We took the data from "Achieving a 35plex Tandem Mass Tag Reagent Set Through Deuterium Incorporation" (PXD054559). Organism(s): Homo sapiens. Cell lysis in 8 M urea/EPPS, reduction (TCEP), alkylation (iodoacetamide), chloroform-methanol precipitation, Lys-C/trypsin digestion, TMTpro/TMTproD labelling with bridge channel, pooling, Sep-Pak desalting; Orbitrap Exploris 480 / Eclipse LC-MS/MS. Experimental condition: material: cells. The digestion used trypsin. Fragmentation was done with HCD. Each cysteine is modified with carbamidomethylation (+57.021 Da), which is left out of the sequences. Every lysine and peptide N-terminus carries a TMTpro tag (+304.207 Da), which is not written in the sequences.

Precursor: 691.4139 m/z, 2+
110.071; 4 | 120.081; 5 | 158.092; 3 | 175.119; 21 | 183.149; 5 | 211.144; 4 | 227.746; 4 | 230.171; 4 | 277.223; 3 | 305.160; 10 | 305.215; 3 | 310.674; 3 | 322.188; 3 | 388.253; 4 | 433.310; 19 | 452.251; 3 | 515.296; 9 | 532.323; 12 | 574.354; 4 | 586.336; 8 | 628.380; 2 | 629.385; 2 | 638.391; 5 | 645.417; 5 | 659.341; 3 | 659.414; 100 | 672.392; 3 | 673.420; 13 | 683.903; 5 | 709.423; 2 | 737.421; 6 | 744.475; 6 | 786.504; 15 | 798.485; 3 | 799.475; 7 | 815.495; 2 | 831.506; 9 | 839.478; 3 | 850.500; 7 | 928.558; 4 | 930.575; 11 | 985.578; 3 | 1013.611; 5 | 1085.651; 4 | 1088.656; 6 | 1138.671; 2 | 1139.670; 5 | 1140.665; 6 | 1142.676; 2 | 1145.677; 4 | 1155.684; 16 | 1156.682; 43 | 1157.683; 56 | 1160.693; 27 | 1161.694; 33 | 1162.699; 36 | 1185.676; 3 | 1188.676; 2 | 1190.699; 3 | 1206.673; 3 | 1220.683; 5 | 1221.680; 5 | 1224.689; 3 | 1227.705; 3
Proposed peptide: M[Oxidation]VSVLPIFR
Confidence: 99%
Modified residues: oxidation on M1
Chemical formula: C58[13C]7H109N13[15N]2O15S
Mass error: +0.6 ppm
Bonds covered: 7 of 8
Source protein: NHL repeat-containing protein 2 (NHLRC2, Q8NBF2)
Protein positions: 565-573
Measured neutral mass: 1380.813 Da
Residues whose order the peaks leave open: P6-I7
Fragment annotation: 120.081: immonium F | 158.092: y(1)-NH3 | 175.119: y(1) | 305.160: y(2)-NH3 | 305.215: intact tag | 322.188: y(2) | 452.251: b(1) | 515.296: y(4)-NH3 | 532.323: y(4) | 574.354: b(3)-CH4SO | 628.380: y(5)-NH3 | 659.414: p-CH4SO++ | 673.420: b(4)-CH4SO | 709.423: a(4) | 737.421: b(4) | 744.475: y(6) | 786.504: b(5)-CH4SO | 831.506: y(7) | 850.500: b(5) | 930.575: y(8)